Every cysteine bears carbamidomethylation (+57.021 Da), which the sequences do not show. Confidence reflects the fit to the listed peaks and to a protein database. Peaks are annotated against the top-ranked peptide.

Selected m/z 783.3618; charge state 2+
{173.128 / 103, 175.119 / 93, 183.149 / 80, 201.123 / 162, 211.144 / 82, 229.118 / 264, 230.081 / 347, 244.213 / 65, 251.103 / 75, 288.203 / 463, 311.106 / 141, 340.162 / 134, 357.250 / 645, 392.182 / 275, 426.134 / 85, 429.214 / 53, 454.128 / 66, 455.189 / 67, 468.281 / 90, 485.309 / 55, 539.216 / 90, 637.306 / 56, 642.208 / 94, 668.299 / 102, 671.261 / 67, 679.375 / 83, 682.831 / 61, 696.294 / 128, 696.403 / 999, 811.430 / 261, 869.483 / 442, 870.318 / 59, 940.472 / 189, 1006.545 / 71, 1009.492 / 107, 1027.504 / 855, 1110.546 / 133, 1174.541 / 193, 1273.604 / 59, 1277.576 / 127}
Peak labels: 183.149 = internal PL-CO, 201.123 = a(2), 211.144 = internal PL, 229.118 = b(2), 311.106 = internal YM(+15.99), 340.162 = internal PNQ, 357.250 = y(3), 392.182 = b(3), 426.134 = internal DYM(+15.99), 455.189 = internal DPNQ, 468.281 = y(4)-NH3, 485.309 = y(4), 539.216 = b(4), 679.375 = y(6)-NH3, 696.403 = y(6), 811.430 = y(7), 870.318 = b(7), 940.472 = y(8), 1009.492 = y(9)-H2O, 1027.504 = y(9), 1110.546 = y(10)-CH4SO, 1174.541 = y(10), 1273.604 = y(11)-CH4SO
Call: LDYM(+15.99)SEDPNQPLK
Estimated confidence: near certain, 99%
Calculated mass: 1564.7079 Da | Cleavages seen: 8 of 12 | Source protein: Probable threonine--tRNA ligase, cytoplasmic (EHI_103730, C4LVL5) | Position in protein: 533-545 | Observed mass: 1564.709 Da | Stretches of unproven order: L1-D2, P8-N9, P11-K13

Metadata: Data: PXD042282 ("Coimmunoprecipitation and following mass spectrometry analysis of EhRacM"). Material from Entamoeba histolytica HM-1:IMSS was analysed. The study asks which proteins bind the Rho small GTPase EhRacM, a negative regulator of macropinocytosis in Entamoeba histolytica. HA-tagged EhRacM and an empty HA vector (mock) were expressed in trophozoites, crosslinked, and immunoprecipitated with anti-HA. Three independent co-IP pairs were analysed by shotgun proteomics. Recorded for this sample: strain: HM-1:IMSS; material: trophozoites; genotype: HA-EhRacM overexpression; treatment: DSP crosslinking; medium: BIS medium; extract: anti-HA co-immunoprecipitation eluate. The peptides result from digestion with trypsin. Which instrument? Orbitrap Fusion Lumos.